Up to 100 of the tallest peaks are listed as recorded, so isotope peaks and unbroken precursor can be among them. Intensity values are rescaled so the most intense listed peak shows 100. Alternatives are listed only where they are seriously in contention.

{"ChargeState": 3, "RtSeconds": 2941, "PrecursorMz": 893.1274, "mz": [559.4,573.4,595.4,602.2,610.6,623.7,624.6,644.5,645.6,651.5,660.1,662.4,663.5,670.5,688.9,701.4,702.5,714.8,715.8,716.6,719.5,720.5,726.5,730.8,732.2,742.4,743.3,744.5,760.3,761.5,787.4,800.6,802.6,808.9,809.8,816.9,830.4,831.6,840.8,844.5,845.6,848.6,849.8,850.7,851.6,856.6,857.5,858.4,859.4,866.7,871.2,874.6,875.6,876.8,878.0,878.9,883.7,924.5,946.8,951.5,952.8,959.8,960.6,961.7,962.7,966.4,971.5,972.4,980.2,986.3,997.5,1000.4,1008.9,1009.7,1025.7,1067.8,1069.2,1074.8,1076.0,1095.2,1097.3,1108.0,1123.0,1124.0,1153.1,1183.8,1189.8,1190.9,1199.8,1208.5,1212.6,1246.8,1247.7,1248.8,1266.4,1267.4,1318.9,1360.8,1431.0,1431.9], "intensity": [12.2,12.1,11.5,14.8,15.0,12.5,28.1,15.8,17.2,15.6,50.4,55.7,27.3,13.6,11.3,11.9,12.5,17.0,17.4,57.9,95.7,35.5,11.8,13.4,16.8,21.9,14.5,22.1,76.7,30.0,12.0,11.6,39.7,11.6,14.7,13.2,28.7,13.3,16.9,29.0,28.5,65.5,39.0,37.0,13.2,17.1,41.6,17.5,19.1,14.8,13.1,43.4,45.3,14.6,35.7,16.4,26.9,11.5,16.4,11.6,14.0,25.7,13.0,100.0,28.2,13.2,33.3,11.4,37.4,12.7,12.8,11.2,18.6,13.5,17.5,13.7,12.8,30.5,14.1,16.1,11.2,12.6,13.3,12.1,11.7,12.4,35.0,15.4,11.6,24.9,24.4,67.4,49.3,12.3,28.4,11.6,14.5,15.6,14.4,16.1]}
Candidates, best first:
#1 QC[+57.0215]RTN[+0.9840]VPNIYAIGDIIEGPPLAHK (0.65)
#2 Q[+0.9840]C[+57.0215]RTNVPNIYAIGDIIEGPPLAHK (0.30)
The peaks do not settle the modification site.
Organism: Bacillus subtilis | Precursor neutral mass: 2676.360 Da
Fragment matches (top candidate): y(6)-H2O (644.5), b(11)²⁺ (660.1), y(6) (662.4), y(6) isotope (663.5), y(7)-NH3 (702.5), b(12)²⁺ (716.6), y(7) (719.5), y(7) isotope (720.5), b(6)-H2O (742.4), b(6) (760.3), b(6) isotope (761.5), b(14)²⁺ (802.6), y(8) (848.6), b(7) (857.5), b(7) isotope (858.4), y(18)²⁺ (959.8), y(9) (961.7), y(9) isotope (962.7), b(8) (971.5), b(8) isotope (972.4), b(17)²⁺ (980.2), y(10) (1074.8), y(10) isotope (1076.0), y(11) (1189.8), y(11) isotope (1190.9), y(12) (1246.8), b(23)²⁺ or y(23)-H2O²⁺ (1266.4), b(12) (1431.9)

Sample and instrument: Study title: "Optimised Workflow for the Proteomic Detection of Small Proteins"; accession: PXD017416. Species sampled: Bacillus subtilis subsp. subtilis str. 168. Experimental condition: strain: 168 trp+; material: cells (intracellular proteins); extract: Lys-C digest; method: LTQ Orbitrap Elite, CID. How were the ions fragmented? By CID. The fragment scans are low resolution (about ±0.5 m/z).